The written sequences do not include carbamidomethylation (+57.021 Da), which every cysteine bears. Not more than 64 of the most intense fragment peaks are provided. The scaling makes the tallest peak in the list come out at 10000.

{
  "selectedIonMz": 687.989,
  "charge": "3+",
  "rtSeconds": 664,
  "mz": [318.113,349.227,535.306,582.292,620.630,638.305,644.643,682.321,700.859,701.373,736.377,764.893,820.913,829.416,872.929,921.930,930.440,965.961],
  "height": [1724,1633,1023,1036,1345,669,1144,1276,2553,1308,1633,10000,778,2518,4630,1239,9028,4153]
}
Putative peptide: MADSEGASEDKEDVAPVRR 0.99
Matched intensity: 90%; Cleavages seen: 9 of 18; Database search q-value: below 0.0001; From protein: HAMP domain protein (MXAN_4562, Q1D3P3); Taxon: Myxococcus xanthus; Precursor neutral mass: 2060.945 Da
Matched peaks: 318.113 -> b3 | 349.227 -> y6²⁺ | 535.306 -> y9²⁺ | 620.630 -> y17³⁺ | 682.321 -> p-NH3³⁺ | 700.859 -> y12²⁺ | 736.377 -> y13²⁺ | 764.893 -> y14²⁺ | 829.416 -> y15²⁺ | 872.929 -> y16²⁺ | 921.930 -> y17-NH3²⁺ | 930.440 -> y17²⁺ | 965.961 -> y18²⁺

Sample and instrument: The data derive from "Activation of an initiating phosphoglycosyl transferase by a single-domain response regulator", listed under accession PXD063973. Biological source: Myxococcus xanthus DK 1622. Recorded for this sample: strain: DK1622 background; material: cells. The protease here was trypsin. Data were collected with HCD fragmentation on Orbitrap Exploris 480.